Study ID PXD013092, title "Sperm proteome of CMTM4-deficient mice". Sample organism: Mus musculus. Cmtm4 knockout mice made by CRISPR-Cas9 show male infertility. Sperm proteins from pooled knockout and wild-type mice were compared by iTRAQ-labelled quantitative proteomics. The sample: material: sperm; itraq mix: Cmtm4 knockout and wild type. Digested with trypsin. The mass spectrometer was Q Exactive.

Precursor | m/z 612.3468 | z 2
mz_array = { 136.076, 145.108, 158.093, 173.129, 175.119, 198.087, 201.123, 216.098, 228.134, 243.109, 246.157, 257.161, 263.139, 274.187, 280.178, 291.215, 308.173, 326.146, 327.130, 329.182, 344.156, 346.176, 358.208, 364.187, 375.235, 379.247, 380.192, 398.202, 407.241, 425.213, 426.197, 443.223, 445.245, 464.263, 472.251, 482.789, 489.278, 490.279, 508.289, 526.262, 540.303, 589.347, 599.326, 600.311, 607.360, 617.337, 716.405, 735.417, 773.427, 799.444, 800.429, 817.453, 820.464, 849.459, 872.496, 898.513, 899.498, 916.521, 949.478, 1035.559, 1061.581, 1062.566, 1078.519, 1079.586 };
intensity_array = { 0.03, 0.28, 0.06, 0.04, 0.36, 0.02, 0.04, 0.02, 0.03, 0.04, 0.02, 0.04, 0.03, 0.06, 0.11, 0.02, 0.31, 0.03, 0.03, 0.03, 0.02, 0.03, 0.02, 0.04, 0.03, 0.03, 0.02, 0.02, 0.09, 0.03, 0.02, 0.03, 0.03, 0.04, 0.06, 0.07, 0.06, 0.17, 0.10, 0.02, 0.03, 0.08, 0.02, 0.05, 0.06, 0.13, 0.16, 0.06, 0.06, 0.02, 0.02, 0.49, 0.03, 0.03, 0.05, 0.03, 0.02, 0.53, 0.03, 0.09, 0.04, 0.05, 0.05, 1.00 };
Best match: [iTRAQ4plex]-YVTVQNTVR
Estimated probability: 99%
Mods: an iTRAQ 4-plex tag on the N-terminus | Calculated monoisotopic mass: 1222.6792 Da | Mass error: -0.1 ppm | Intensity explained: 68% | Backbone bonds with an ion: 8 of 8 | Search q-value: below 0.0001 | Residues whose order the peaks leave open: none
Peak labels:
imm(Y): 136.076
tag ion: 145.108
y1-NH3: 158.093
int VT-CO: 173.129
y1: 175.119
int NT-H2O: 198.087
int VT: 201.123
int NT: 216.098
int VQ: 228.134
int QN: 243.109
y2-NH3: 257.161
y2: 274.187
a1: 280.178
b1: 308.173
int QNT-H2O: 326.146
int TVQ: 329.182
int QNT: 344.156
y3-NH3: 358.208
y3: 375.235
a2: 379.247
b2: 407.241
int TVQN: 443.223
y4-NH3: 472.251
y4: 489.278
b3-H2O: 490.279
b3: 508.289
b4-H2O: 589.347
y5-H2O: 599.326
y5-NH3: 600.311
b4: 607.360
y5: 617.337
y6: 716.405
b5: 735.417
y7-H2O: 799.444
y7-NH3: 800.429
y7: 817.453
b6: 849.459
y8-H2O: 898.513
y8-NH3: 899.498
y8: 916.521